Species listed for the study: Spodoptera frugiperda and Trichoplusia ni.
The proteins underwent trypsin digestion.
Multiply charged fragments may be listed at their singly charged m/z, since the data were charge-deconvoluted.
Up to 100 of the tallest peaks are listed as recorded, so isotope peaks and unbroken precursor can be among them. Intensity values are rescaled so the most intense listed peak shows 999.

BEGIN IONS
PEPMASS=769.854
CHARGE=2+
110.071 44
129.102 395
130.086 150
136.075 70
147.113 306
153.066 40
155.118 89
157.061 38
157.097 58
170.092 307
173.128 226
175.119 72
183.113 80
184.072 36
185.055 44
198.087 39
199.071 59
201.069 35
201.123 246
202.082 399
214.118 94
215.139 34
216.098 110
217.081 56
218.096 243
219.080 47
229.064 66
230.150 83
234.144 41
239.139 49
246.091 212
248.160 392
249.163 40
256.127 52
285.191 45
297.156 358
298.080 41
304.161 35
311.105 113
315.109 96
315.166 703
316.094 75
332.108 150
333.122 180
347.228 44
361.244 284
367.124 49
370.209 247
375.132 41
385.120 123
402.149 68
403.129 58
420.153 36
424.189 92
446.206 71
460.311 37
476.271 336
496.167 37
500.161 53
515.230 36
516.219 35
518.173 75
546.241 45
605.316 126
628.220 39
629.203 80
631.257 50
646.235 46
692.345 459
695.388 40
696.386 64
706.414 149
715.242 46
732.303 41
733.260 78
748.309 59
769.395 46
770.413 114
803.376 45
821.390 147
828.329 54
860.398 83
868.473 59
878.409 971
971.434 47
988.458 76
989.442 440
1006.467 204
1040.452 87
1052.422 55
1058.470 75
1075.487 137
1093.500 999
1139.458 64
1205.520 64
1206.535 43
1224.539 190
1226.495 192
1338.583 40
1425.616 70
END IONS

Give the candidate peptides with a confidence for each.
LSNMSQGESEDLTK (prob. 0.99)

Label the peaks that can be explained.
1093.500 (y10) | 878.409 (y8) | 315.166 (b3) | 692.345 (y6) | 989.442 (y9-NH3) | 202.082 (int. SN) | 129.102 (y1-H2O) | 248.160 (y2) | 297.156 (b3-H2O) | 476.271 (y4) | 147.113 (y1) | 361.244 (y3) | 201.123 (b2) | 218.096 (int. NM-CO) | 173.128 (a2) | 246.091 (int. NM) | 1006.467 (y9) | 1224.539 (y11) | 333.122 (int. SNM) | 130.086 (y1-NH3) | 332.108 (int. SED) | 821.390 (y7) | 1075.487 (y10-H2O) | 605.316 (y5) | 216.098 (int. SQ) | 315.109 (int. SNM-H2O) | 230.150 (y2-H2O) | 860.398 (y8-H2O) | 183.113 (b2-H2O) | 988.458 (y9-H2O) | 446.206 (b4) | 1425.616 (y13) | 199.071 (int. ES-H2O) | 217.081 (int. ES) | 219.080 (int. MS) | 803.376 (y7-H2O) | 1338.583 (y12) | 249.163 (y2 iso1) | 198.087 (int. SQ-H2O) | 420.153 (int. SNMS) | 184.072 (int. SN-H2O) | 515.230 (b5-H2O) | 201.069 (int. MS-H2O) | 215.139 (int. LT)

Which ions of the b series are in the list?
b2, b3 and b4.

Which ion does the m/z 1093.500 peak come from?
You are looking at y10 at m/z 1093.500, which corresponds to the last 10 residues (SQGESEDLTK), charge 1+.

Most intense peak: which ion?
m/z: 1093.500 | Ion: y10 | Description: the last 10 residues (SQGESEDLTK), charge 1+

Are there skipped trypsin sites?
None.